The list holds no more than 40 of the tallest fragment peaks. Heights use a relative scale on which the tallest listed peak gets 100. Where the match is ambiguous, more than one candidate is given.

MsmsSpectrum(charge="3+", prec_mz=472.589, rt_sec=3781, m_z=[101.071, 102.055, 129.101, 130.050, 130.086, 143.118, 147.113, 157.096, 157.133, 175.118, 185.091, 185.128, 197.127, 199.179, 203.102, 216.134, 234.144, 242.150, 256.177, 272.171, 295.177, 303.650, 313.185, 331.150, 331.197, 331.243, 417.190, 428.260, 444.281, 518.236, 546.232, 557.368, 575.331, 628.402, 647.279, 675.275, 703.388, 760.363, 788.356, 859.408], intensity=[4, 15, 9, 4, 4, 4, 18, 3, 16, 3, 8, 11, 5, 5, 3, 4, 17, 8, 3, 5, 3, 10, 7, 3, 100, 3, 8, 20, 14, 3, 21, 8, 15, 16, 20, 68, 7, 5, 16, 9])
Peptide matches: unidentified
Neutral mass: 1414.745 Da

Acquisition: Species listed for the study: Caenorhabditis elegans and Homo sapiens. Protease: trypsin. Spectra from Q Exactive HF, fragmentation method HCD.